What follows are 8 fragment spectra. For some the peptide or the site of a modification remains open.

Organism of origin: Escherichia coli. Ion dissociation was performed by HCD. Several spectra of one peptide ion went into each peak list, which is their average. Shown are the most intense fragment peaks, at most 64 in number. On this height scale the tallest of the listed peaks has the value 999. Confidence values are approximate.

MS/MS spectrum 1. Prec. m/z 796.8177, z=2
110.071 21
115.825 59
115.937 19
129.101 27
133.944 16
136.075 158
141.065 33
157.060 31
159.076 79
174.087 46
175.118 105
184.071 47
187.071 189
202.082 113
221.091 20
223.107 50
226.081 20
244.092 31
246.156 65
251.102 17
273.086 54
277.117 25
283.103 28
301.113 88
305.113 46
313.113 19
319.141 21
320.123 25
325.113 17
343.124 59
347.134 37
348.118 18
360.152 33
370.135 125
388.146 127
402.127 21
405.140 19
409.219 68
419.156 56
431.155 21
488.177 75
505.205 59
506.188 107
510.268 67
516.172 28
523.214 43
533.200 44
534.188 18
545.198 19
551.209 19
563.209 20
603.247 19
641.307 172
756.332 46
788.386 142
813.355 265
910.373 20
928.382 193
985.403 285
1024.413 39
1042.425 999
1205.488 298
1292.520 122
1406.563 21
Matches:
#1 GENSYGGN(deam)GDMTYAR, probability 0.99
Order not fixed by the main ion series: G1-E2
Marked peaks: 136.075 imm. Y; 159.076 a2; 174.087 int NS-CO; 175.118 y1; 184.071 int NS-H2O; 187.071 b2; 202.082 int NS; 221.091 int YG; 223.107 int SY-CO; 226.081 int EN-H2O; 244.092 int EN; 246.156 y2; 251.102 int SY; 283.103 b3-H2O; 301.113 b3; 348.118 int DMT; 360.152 a4; 370.135 b4-H2O; 388.146 b4; 405.140 int GDMT; 409.219 y3; 510.268 y4; 523.214 a5; 533.200 b5-H2O; 534.188 b5-NH3; 551.209 b5; 603.247 y11^2; 641.307 y5; 756.332 y6; 813.355 y7; 910.373 y8-H2O; 928.382 y8; 985.403 y9; 1024.413 y10-H2O; 1042.425 y10; 1205.488 y11; 1292.520 y12; 1406.563 y13

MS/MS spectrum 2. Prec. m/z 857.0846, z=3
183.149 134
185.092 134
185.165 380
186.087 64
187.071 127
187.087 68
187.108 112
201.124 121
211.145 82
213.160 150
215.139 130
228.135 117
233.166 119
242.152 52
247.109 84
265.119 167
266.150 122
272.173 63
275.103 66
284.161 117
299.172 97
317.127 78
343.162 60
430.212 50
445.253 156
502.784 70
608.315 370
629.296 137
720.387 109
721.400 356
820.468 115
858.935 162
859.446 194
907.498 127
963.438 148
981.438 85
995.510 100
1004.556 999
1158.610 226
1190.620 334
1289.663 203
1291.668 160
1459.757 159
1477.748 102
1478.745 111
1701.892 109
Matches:
#1 E(pyro)YASTIM(ox)NAIWTGEPSVIYGNVR, probability 0.90
Order not fixed by the main ion series: E1-Y2, A3-I10, G13-E14, G20-R23
Marked peaks: 185.092 int PS; 185.165 int VI-CO; 186.087 int NA; 187.071 int GE; 187.108 int SV; 213.160 int VI; 215.139 int TI; 247.109 a2; 266.150 int PSV-H2O; 275.103 b2; 284.161 int PSV; 299.172 int NAI; 445.253 y4; 502.784 y9^2; 608.315 y5; 629.296 b6-H2O; 721.400 y6; 820.468 y7; 907.498 y8; 1004.556 y9; 1190.620 y11; 1291.668 y12; 1477.748 y13; 1478.745 y13 M+1

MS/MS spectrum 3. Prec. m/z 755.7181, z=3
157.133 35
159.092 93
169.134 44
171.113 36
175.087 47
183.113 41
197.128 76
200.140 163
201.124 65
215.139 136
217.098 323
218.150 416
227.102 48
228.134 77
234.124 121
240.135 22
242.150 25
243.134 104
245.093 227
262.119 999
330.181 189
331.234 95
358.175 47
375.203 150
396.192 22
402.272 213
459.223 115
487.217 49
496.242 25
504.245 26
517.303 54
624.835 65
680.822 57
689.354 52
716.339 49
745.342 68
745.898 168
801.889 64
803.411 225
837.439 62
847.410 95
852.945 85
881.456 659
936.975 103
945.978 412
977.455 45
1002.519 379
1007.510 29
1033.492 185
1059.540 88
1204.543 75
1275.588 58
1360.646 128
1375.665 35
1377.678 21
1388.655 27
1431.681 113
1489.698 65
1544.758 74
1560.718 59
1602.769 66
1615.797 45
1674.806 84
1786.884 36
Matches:
#1 FNLEGVDLEFRDEALDAIAK, probability 0.99
Order not fixed by the main ion series: F10-L15, A19-K20
Marked peaks: 200.140 y2-H2O; 201.124 y2-NH3; 215.139 int LE-CO; 218.150 y2; 228.134 int NL; 234.124 a2; 243.134 int LE; 245.093 b2-NH3; 262.119 b2; 331.234 y3; 358.175 b3-NH3; 375.203 b3; 402.272 y4; 487.217 b4-NH3; 504.245 b4; 517.303 y5; 624.835 y11^2; 689.354 y12^2; 745.898 y13^2; 803.411 y14^2; 852.945 y15^2; 881.456 y16^2; 936.975 y17-H2O^2; 945.978 y17^2; 1002.519 y18^2; 1059.540 y19^2

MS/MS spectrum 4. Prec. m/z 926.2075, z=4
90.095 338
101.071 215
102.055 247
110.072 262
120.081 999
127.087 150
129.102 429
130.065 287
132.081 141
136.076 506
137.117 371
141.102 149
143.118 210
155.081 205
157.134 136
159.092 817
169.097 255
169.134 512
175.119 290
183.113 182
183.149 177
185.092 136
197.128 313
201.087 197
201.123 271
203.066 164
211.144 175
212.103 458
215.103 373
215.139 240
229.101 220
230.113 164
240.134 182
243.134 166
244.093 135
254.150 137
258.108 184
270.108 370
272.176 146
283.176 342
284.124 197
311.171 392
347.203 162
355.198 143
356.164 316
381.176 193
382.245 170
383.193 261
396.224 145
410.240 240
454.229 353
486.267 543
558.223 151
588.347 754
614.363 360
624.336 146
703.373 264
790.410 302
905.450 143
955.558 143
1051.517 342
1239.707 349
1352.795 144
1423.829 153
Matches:
#1 GGPVVWLSEADAKDLGIADNDWIEVFNSN(deam)GALTAR, probability 0.90
Order not fixed by the main ion series: G1-P3, W6-V25, F26-N27, G30-L32, T33-A34
Marked peaks: 102.055 imm. E; 120.081 imm. F; 159.092 imm. W; 175.119 y1; 212.103 b3; 244.093 int N(deam)GA; 254.150 int GPV; 258.108 int ADA; 283.176 a4; 311.171 b4; 347.203 y3; 382.245 a5; 410.240 b5; 486.267 int VWLS; 588.347 y6; 703.373 y7; 790.410 y8; 1051.517 y10

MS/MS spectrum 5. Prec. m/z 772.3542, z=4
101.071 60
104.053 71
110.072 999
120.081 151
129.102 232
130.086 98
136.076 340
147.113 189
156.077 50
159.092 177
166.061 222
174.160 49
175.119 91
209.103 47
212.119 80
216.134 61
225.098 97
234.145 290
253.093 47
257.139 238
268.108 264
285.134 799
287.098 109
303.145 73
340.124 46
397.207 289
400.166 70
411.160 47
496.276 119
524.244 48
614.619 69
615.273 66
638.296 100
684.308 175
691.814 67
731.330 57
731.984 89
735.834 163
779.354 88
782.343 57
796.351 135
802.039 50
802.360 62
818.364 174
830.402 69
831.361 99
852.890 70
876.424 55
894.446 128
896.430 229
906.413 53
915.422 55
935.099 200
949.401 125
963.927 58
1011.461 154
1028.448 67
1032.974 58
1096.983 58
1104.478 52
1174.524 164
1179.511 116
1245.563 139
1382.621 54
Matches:
#1 FHN(deam)GNLPLHEN(deam)GMQIHAYN(deam)GDEVVYSK, probability 0.90
#2 FHNGN(deam)LPLHEN(deam)GMQIHAYN(deam)GDEVVYSK, probability 0.05
Order not fixed by the main ion series: F1-H2, G4-L6, P7-L8, G12-Q14, G20-E22
Marked peaks (best match): 101.071 imm. Q; 104.053 imm. M; 110.072 imm. H; 120.081 imm. F; 129.102 y1-H2O; 130.086 y1-NH3; 136.076 imm. Y; 147.113 y1; 209.103 int HA; 216.134 y2-H2O; 225.098 int HN(deam)-CO; 234.145 y2; 253.093 int HN(deam); 257.139 a2; 285.134 b2; 287.098 int N(deam)GN; 397.207 y3; 400.166 b3; 496.276 y4; 614.619 b16^3; 638.296 b11^2; 684.308 b6; 691.814 y12^2; 796.351 b14^2; 831.361 b22^3; 852.890 b15^2; 894.446 b8; 896.430 y8; 906.413 y16^2; 963.927 y17^2; 1011.461 y9; 1028.448 y18^2; 1096.983 y19^2; 1174.524 y10; 1245.563 y11; 1382.621 y12

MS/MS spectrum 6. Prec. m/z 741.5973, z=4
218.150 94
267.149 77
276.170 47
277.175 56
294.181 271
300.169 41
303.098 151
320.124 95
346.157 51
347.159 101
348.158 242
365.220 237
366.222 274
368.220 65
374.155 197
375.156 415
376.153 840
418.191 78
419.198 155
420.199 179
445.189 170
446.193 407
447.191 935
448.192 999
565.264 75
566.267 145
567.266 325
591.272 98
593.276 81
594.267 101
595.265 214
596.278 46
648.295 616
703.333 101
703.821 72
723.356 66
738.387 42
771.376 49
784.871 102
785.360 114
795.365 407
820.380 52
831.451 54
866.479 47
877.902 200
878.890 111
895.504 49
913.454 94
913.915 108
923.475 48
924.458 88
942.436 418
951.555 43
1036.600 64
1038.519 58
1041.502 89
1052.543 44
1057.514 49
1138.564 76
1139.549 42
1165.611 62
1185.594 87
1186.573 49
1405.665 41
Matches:
#1 FAKKDWFDFYGYADAPVFFGGNSDAK, probability 0.99
Order not fixed by the main ion series: F1-F7, Y10-G11, G21-N22, S23-D24, A25-K26
Marked peaks: 218.150 y2; 420.199 y4; 591.272 y6; 593.276 b9^2; 648.295 y7; 703.333 b11^2; 784.871 b12^2; 785.360 b12^2 M+1; 795.365 y8; 820.380 b13^2; 877.902 b14^2; 923.475 b7; 942.436 y9; 1038.519 b8; 1041.502 y10; 1138.564 y11; 1139.549 y11 M+1; 1185.594 b9; 1405.665 b11

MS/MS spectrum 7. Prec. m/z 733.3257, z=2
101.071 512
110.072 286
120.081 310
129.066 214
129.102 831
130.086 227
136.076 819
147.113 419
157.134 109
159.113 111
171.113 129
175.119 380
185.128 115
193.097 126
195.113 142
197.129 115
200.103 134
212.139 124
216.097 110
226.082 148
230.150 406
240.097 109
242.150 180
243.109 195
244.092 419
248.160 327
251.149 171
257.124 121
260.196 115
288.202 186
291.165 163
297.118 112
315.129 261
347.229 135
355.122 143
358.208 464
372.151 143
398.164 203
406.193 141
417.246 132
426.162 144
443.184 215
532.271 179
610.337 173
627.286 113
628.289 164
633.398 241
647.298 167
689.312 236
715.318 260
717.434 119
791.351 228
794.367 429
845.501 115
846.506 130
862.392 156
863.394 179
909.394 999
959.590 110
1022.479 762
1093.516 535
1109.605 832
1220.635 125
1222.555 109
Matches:
#1 GAN(deam)EAIDFN(deam)DELR, probability 0.99
Order not fixed by the main ion series: G1-A2
Marked peaks: 101.071 a2; 120.081 imm. F; 129.066 b2; 175.119 y1; 216.097 a3; 226.082 b3-H2O; 244.092 b3; 288.202 y2; 355.122 b4-H2O; 417.246 y3; 426.162 b5-H2O; 532.271 y4; 647.298 y5; 794.367 y6; 909.394 y7; 1022.479 y8; 1093.516 y9; 1222.555 y10

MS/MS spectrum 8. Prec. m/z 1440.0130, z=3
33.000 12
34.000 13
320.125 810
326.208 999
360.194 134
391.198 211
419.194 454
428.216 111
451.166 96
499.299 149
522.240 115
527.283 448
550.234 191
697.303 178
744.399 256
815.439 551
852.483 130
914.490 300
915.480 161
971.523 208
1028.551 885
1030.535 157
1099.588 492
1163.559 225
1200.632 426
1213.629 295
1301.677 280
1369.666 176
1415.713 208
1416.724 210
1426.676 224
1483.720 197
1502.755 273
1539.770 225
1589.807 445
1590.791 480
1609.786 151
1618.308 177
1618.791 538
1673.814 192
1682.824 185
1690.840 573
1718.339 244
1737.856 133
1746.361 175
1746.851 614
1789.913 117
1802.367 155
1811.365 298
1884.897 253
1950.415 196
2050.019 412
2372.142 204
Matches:
#1 GDFVMFEGAQGTLLDIDHGTYPYVTSSN(deam)TTAGGVATGSGLGPR, probability 0.70
#2 GDFVMFEGAQ(deam)GTLLDIDHGTYPYVTSSNTTAGGVATGSGLGPR, probability 0.30
Marked peaks (best match): 320.125 b3; 360.194 int PYV; 391.198 a4; 419.194 b4; 499.299 y5; 522.240 a5; 550.234 b5; 697.303 b6; 744.399 y8; 815.439 y9; 971.523 y11; 1028.551 y12; 1099.588 y13; 1200.632 y14; 1301.677 y15; 1416.724 y16; 1426.676 y29^2; 1539.770 y31^2; 1590.791 y18; 1609.786 y33-H2O^2; 1618.791 y33^2; 1673.814 y19-H2O; 1682.824 y34^2; 1718.339 y35^2; 1737.856 y36-H2O^2; 1746.851 y36^2; 1802.367 y37-H2O^2; 1811.365 y37^2; 1884.897 y38^2; 1950.415 y39^2; 2372.142 y25